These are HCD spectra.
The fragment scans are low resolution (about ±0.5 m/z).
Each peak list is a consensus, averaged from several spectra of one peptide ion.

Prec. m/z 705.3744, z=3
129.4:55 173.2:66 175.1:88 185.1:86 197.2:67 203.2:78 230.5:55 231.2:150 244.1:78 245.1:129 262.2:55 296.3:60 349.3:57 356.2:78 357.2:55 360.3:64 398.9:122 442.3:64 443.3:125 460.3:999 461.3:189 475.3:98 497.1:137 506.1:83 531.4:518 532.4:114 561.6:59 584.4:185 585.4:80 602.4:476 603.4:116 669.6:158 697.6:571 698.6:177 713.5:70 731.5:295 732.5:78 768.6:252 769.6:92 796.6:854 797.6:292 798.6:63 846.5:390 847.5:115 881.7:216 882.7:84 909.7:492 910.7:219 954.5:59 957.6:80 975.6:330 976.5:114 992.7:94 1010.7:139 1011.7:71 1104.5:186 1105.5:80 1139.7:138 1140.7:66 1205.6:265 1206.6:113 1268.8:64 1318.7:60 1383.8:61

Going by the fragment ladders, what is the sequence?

The 3+ precursor ion, m/z 705.3744, has neutral mass 2113.101 Da.

In the y series, reading runs from the C-terminus and begins at water plus a proton (19.018):
y1 175.1: +156.1 = R
y2 262.2: +87.1 = S
y4 460.3: +198.1 = a mass that would fit P + T, or V + V
y5 531.4: +71.1 = A
y6 602.4: +71.0 = A
y7 731.5: +129.1 = E
y8 846.5: +115.0 = D
y9 975.6: +129.1 = E
y10 1104.5: +128.9 = E
y11 1205.6: +101.1 = T
y12 1318.7: +113.1 = L/I
Between the last y ion and the whole peptide (MH+): 795.4 = an unresolved gap

The b series is read from the N-terminus and starts from a proton (1.007):
b ion 584.4: +583.4 = an unresolved gap
b ion 697.6: +113.2 = L/I
b ion 796.6: +99.0 = V
b ion 909.7: +113.1 = L/I
b ion 1010.7: +101.0 = T
b ion 1139.7: +129.0 = E
b ion 1268.8: +129.1 = E
b ion 1383.8: +115.0 = D

Partial sequence: {583.4}LVLTEEDEAA{198.1}SR. Each L may be isoleucine.

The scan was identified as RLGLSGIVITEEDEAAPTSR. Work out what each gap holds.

Gap 583.4 -> RLGLSG (583.344)
Gap 198.1 -> PT (198.100)
Total: 2113.102 Da calculated, 2113.101 Da from the precursor.

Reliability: firm, 99%
Peak identities: y(1) = 175.1; y(2)-H2O = 244.1; y(2)-NH3 = 245.1; y(2) = 262.2; b(7)^2+ = 349.3; b(8)^2+ = 398.9; y(4)-H2O = 442.3; y(4)-NH3 = 443.3; y(4) = 460.3; y(4) isotope = 461.3; b(10)-H2O^2+ = 497.1; b(10)^2+ = 506.1; y(5) = 531.4; y(5) isotope = 532.4; b(11)-H2O^2+ = 561.6; b(6) = 584.4; y(6) = 602.4; a(7) = 669.6; b(7) = 697.6; b(7) isotope = 698.6; y(7)-H2O = 713.5; y(7) = 731.5; y(7) isotope = 732.5; a(8) = 768.6; b(8) = 796.6; b(8) isotope = 797.6; y(8) = 846.5; y(8) isotope = 847.5; a(9) = 881.7; b(9) = 909.7; b(9) isotope = 910.7; y(9)-H2O = 957.6; y(9) = 975.6; y(9) isotope = 976.5; b(10)-H2O = 992.7; b(10) = 1010.7; b(10) isotope = 1011.7; y(10) = 1104.5; y(10) isotope = 1105.5; b(11) = 1139.7; b(11) isotope = 1140.7; y(11) = 1205.6; y(11) isotope = 1206.6; b(12) = 1268.8; y(12) = 1318.7; b(13) = 1383.8